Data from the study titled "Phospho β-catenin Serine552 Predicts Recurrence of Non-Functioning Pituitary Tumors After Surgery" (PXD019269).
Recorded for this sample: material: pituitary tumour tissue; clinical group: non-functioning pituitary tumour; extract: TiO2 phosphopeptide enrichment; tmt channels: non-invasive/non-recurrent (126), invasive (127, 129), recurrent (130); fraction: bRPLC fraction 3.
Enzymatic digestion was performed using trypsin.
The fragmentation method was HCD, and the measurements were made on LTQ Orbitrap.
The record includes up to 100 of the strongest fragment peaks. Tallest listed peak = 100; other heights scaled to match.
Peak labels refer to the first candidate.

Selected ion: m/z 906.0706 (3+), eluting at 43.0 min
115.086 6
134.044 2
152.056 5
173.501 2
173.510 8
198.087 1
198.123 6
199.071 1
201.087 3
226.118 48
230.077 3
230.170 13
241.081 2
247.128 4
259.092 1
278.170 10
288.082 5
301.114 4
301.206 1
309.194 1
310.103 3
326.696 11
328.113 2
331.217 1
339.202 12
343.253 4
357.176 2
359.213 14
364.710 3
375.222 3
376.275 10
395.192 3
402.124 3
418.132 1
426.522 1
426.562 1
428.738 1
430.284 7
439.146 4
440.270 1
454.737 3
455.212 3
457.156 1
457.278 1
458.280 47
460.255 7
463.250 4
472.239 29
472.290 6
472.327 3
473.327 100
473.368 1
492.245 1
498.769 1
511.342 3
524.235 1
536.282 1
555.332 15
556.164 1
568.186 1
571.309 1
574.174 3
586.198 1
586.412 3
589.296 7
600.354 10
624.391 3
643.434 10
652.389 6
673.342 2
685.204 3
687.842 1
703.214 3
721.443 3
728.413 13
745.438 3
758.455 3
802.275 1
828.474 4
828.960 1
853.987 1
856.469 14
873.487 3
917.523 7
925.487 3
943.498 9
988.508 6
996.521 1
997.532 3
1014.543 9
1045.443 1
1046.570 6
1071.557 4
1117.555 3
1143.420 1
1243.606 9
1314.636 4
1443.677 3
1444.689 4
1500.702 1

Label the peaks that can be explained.
y_1 +D at 134.044 | y_2 +I at 247.128 | y_4 +PQ at 472.239 | y_5 +V at 571.309 | b_1 +[TMT6plex]-L at 343.253 | b_2 +E at 472.290 | b_3 +Q at 600.354 | b_4 +Q at 728.413 | b_5 +Q at 856.469 | b_6 +S at 943.498 | b_7 +A at 1014.543 | b_8 +G at 1071.557 | b_10 +GD at 1243.606 | b_11 +A at 1314.636 | b_12 +E at 1443.677 | b_13 +G at 1500.702 | y_3-H2O at 357.176 | y_4-NH3 at 455.212 | b_6-H2O at 925.487 | b_7-H2O at 996.521 | a_5 at 828.474 | internal GGD at 230.077 | internal GDD at 288.082 | internal AGGD at 301.114 | internal PQI at 339.202 | intact tag at 230.170 | b_12 13C at 1444.689

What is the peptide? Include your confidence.
[TMT6plex]-LEQQQSAGGDAEGGGDDGDEVPQID
ID confidence: very strong